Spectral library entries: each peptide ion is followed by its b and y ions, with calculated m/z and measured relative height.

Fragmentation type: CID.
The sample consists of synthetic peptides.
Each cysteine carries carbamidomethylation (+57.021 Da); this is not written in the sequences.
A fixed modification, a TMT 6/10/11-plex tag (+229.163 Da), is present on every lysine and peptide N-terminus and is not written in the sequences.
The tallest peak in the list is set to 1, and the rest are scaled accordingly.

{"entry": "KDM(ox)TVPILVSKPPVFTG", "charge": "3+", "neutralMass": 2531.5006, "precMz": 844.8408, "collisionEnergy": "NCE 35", "data": [[958.596, 1.00, "b11^2"], [617.329, 0.53, "y6"], [686.917, 0.19, "b8^2"], [736.452, 0.15, "b9^2"], [630.375, 0.14, "b7^2"], [1061.619, 0.14, "y8"], [525.307, 0.12, "b5^2"], [1049.607, 0.09, "b5"], [1160.688, 0.09, "y9"], [1483.909, 0.07, "y12"], [779.968, 0.06, "b10^2"], [974.587, 0.06, "y7"], [351.731, 0.05, "b2^2"], [1273.772, 0.05, "y10"], [475.773, 0.04, "b4^2"], [742.458, 0.04, "y12^2"], [573.833, 0.03, "b6^2"], [950.538, 0.03, "b4"], [702.455, 0.02, "b2"], [294.218, 0.01, "b1^2"], [520.277, 0.01, "y5"], [531.313, 0.01, "y8^2"], [587.428, 0.01, "b1"], [693.932, 0.01, "y11^2"], [1105.183, 0.01, "b14^2"], [1178.718, 0.01, "b15^2"]]}

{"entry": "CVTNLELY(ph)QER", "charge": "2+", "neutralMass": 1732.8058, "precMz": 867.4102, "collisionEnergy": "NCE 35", "data": [[788.334, 1.00, "y5"], [946.487, 0.81, "b6"], [1245.551, 0.55, "y9"], [489.269, 0.53, "b2"], [1059.571, 0.51, "b7"], [390.201, 0.44, "b1"], [1559.701, 0.39, "b10"], [675.250, 0.37, "y4"], [704.360, 0.35, "b4"], [1030.460, 0.31, "y7"], [1344.620, 0.28, "y10"], [590.317, 0.26, "b3"], [1144.503, 0.22, "y8"], [572.755, 0.18, "y8^2"], [1302.600, 0.16, "b8"], [1430.659, 0.08, "b9"], [432.220, 0.06, "y3"], [304.162, 0.05, "y2"], [917.376, 0.05, "y6"], [623.279, 0.04, "y9^2"], [459.192, 0.02, "y6^2"]]}

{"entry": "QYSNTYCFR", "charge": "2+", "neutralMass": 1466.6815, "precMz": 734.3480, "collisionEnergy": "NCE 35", "data": [[1110.467, 1.00, "y8"], [358.229, 0.58, "b1"], [947.404, 0.55, "y7"], [986.478, 0.48, "b6"], [823.415, 0.45, "b5"], [1146.509, 0.36, "b7"], [521.292, 0.29, "b2"], [608.324, 0.20, "b3"], [1293.577, 0.20, "b8"], [722.367, 0.19, "b4"], [860.372, 0.19, "y6"], [645.281, 0.17, "y4"], [746.329, 0.13, "y5"], [482.218, 0.09, "y3"], [322.187, 0.07, "y2"], [323.144, 0.01, "y4^2"]]}

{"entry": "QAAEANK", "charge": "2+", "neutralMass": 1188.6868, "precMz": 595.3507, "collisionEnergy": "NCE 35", "data": [[832.473, 1.00, "y6"], [561.356, 0.80, "y3"], [761.435, 0.61, "y5"], [358.229, 0.54, "b1"], [500.303, 0.54, "b3"], [629.346, 0.54, "b4"], [429.266, 0.49, "b2"], [690.398, 0.34, "y4"], [376.276, 0.22, "y1"], [490.319, 0.19, "y2"], [814.426, 0.18, "b6"], [700.383, 0.17, "b5"], [381.221, 0.03, "y5^2"], [345.703, 0.01, "y4^2"]]}

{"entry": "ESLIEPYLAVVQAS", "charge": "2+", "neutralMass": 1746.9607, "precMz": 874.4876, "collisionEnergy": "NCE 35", "data": [[672.413, 1.00, "b4"], [801.456, 0.57, "b5"], [947.520, 0.33, "y9"], [1344.761, 0.33, "b10"], [1245.693, 0.24, "b9"], [1443.830, 0.24, "b11"], [1174.656, 0.19, "b8"], [1076.562, 0.14, "y10"], [404.214, 0.10, "y4"], [1061.572, 0.10, "b7"], [305.146, 0.05, "y3"], [503.282, 0.05, "y5"], [574.320, 0.05, "y6"]]}

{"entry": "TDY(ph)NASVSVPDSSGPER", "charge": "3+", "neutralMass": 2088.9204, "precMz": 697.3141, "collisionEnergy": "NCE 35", "data": [[844.380, 1.00, "y8"], [565.278, 0.36, "y11^2"], [422.693, 0.18, "y8^2"], [689.274, 0.11, "b3"], [644.312, 0.10, "y13^2"], [943.448, 0.09, "y9"], [472.228, 0.08, "y9^2"], [1129.548, 0.08, "y11"], [458.236, 0.07, "y4"], [1030.480, 0.07, "y10"], [1246.555, 0.07, "b9"], [632.300, 0.06, "y6"], [545.268, 0.05, "y5"], [608.794, 0.04, "y12^2"], [961.387, 0.04, "b6"], [515.744, 0.03, "y10^2"], [874.355, 0.03, "b5"], [1060.455, 0.03, "b7"], [401.214, 0.02, "y3"], [446.245, 0.02, "b2"], [747.327, 0.02, "y7"], [803.317, 0.02, "b4"], [822.849, 0.02, "y15^2"], [880.362, 0.02, "y16^2"], [1147.487, 0.01, "b8"]]}

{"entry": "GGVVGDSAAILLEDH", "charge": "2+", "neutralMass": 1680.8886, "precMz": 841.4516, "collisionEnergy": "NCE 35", "data": [[810.436, 1.00, "y7"], [1526.826, 0.56, "b14"], [714.398, 0.34, "b6"], [599.371, 0.30, "b5"], [1169.673, 0.30, "b11"], [943.505, 0.27, "b9"], [801.430, 0.26, "b7"], [400.146, 0.23, "y3"], [513.230, 0.23, "y4"], [1056.589, 0.23, "b10"], [570.780, 0.21, "y11^2"], [626.314, 0.21, "y5"], [542.350, 0.18, "b4"], [1411.799, 0.18, "b13"], [1282.757, 0.16, "b12"], [739.398, 0.15, "y6"], [968.505, 0.14, "y9"], [872.468, 0.11, "b8"], [669.849, 0.08, "y13^2"], [698.359, 0.08, "y14^2"], [881.473, 0.08, "y8"], [1140.553, 0.08, "y11"], [271.104, 0.05, "y2"], [344.213, 0.05, "b2"], [443.282, 0.05, "b3"], [620.314, 0.05, "y12^2"], [1239.622, 0.05, "y12"], [1338.690, 0.04, "y13"], [405.721, 0.03, "y7^2"], [441.240, 0.03, "y8^2"], [484.756, 0.03, "y9^2"], [1083.532, 0.03, "y10"], [1395.711, 0.01, "y14"]]}

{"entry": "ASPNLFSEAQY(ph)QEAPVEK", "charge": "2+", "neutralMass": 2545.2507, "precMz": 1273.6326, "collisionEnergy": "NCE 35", "data": [[701.440, 1.00, "y4"], [1845.826, 0.51, "b14"], [772.477, 0.47, "y5"], [1075.562, 0.41, "b8"], [1471.703, 0.33, "y10"], [859.488, 0.32, "b6"], [1774.789, 0.30, "b13"], [1146.599, 0.24, "b9"], [1687.778, 0.20, "y12"], [712.419, 0.19, "b5"], [901.519, 0.16, "y6"], [946.520, 0.16, "b7"], [505.318, 0.15, "y2"], [1029.578, 0.15, "y7"], [376.276, 0.13, "y1"], [599.335, 0.12, "b4"], [1517.688, 0.11, "b11"], [1645.746, 0.11, "b12"], [1834.846, 0.11, "y13"], [388.239, 0.08, "b2"], [1123.533, 0.08, "y17^2"], [700.837, 0.06, "y9^2"], [1947.930, 0.04, "y14"], [604.387, 0.03, "y3"], [917.927, 0.03, "y13^2"], [1031.490, 0.03, "y15^2"], [1080.017, 0.03, "y16^2"], [1600.746, 0.03, "y11"], [485.292, 0.02, "b3"], [844.393, 0.02, "y12^2"], [974.469, 0.02, "y14^2"], [1274.658, 0.02, "b10"], [1400.666, 0.01, "y9"]]}

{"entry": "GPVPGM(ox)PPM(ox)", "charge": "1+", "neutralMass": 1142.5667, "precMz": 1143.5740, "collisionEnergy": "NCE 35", "data": [[784.422, 1.00, "b6"], [483.313, 0.26, "b3"], [661.268, 0.25, "y6"], [637.387, 0.14, "b5"], [360.159, 0.07, "y3"], [857.390, 0.06, "y8"], [881.475, 0.03, "b7"], [978.528, 0.02, "b8"]]}

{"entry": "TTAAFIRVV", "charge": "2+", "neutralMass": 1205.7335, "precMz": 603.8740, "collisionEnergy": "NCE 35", "data": [[495.800, 1.00, "b7^2"], [721.408, 0.52, "b5"], [574.340, 0.30, "b4"], [876.530, 0.27, "y8"], [545.335, 0.21, "b8^2"], [834.492, 0.17, "b6"], [775.482, 0.13, "y7"], [704.445, 0.11, "y6"], [503.303, 0.09, "b3"], [331.218, 0.08, "b1"], [486.340, 0.07, "y4"], [432.266, 0.06, "b2"], [633.408, 0.06, "y5"], [373.256, 0.03, "y3"], [388.245, 0.02, "y7^2"], [217.155, 0.01, "y2"]]}

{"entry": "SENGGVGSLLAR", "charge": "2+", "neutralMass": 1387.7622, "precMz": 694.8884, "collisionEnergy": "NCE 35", "data": [[943.532, 1.00, "y10"], [674.331, 0.76, "b5"], [1030.537, 0.69, "b9"], [446.245, 0.68, "b2"], [1214.658, 0.65, "b11"], [773.399, 0.54, "b6"], [829.489, 0.52, "y9"], [917.453, 0.50, "b8"], [1143.621, 0.45, "b10"], [616.378, 0.42, "y6"], [830.421, 0.42, "b7"], [560.288, 0.40, "b3"], [1072.575, 0.34, "y11"], [617.309, 0.28, "b4"], [772.468, 0.23, "y8"], [317.202, 0.22, "b1"], [559.356, 0.13, "y5"], [359.240, 0.12, "y3"], [472.324, 0.11, "y4"], [715.446, 0.11, "y7"], [246.156, 0.03, "y2"], [386.737, 0.02, "y8^2"], [358.227, 0.01, "y7^2"]]}

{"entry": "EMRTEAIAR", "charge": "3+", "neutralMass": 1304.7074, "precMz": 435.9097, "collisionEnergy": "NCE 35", "data": [[474.245, 1.00, "b6^2"], [359.213, 0.43, "b1"], [566.305, 0.43, "b8^2"], [530.787, 0.28, "b7^2"], [175.119, 0.17, "y1"], [408.738, 0.14, "y7^2"], [323.681, 0.12, "b3^2"], [660.367, 0.11, "y6"], [559.320, 0.10, "y5"], [490.253, 0.09, "b2"], [246.156, 0.07, "y2"], [374.205, 0.07, "b4^2"], [330.687, 0.03, "y6^2"], [438.726, 0.03, "b5^2"], [180.124, 0.02, "y3^2"], [947.509, 0.01, "y8"]]}

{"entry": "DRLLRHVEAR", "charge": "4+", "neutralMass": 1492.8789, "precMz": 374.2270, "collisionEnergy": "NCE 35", "data": [[384.217, 1.00, "y6^2"], [416.917, 0.87, "b8^3"], [246.156, 0.60, "y2"], [345.197, 0.53, "b1"], [306.167, 0.35, "y5^2"], [497.301, 0.35, "y8^2"], [440.759, 0.33, "y7^2"], [474.267, 0.27, "y4"], [364.237, 0.26, "b4^2"], [251.153, 0.25, "b2^2"], [442.287, 0.24, "b5^2"], [340.880, 0.18, "b6^3"], [237.637, 0.17, "y4^2"], [175.119, 0.14, "y1"], [331.870, 0.14, "y8^3"], [295.194, 0.13, "b5^3"], [611.326, 0.09, "y5"], [375.199, 0.04, "y3"], [307.695, 0.03, "b3^2"], [510.817, 0.03, "b6^2"], [294.175, 0.02, "y7^3"], [501.298, 0.01, "b2"], [624.872, 0.01, "b8^2"], [727.466, 0.01, "b4"]]}